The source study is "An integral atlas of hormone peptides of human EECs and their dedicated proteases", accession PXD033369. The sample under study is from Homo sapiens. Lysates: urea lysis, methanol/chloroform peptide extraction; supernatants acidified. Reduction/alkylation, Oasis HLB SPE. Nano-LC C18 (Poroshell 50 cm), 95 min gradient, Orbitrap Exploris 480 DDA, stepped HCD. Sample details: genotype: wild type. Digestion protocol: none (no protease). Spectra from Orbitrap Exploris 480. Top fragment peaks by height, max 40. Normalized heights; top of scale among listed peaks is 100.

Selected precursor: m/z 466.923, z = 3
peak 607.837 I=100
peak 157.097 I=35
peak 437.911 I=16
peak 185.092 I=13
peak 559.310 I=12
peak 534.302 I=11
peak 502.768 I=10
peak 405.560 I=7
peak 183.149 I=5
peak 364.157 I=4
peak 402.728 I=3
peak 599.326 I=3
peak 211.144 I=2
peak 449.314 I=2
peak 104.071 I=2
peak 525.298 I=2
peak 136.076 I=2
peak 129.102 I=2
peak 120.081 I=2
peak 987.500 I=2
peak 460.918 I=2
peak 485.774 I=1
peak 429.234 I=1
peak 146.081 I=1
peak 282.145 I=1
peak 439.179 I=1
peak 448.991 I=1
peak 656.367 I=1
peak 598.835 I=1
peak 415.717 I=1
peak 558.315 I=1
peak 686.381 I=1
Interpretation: SPPLAETGAPRRF
Reliability: good, 90%
Calculated monoisotopic mass: 1397.7415 Da; Cleavages seen: 5 of 12; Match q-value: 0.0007; Protein's organism: Homo sapiens; Neutral mass: 1397.747 Da; Residues whose order the peaks leave open: A5-E6, T7-F13
Marked peaks:
* 120.081 = imm F
* 157.097 = a2
* 183.149 = int(PL-CO)
* 185.092 = b2
* 211.144 = int(PL)
* 282.145 = b3
* 402.728 = y7 2+
* 405.560 = y11 3+
* 437.911 = y12 3+
* 460.918 = prec-H2O 3+
* 502.768 = y9 2+
* 558.315 = y4-NH3
* 559.310 = y10 2+
* 598.835 = y11-H2O 2+
* 599.326 = y11-NH3 2+
* 607.837 = y11 2+
* 656.367 = y12 2+
* 686.381 = y6-NH3
* 987.500 = y9-NH3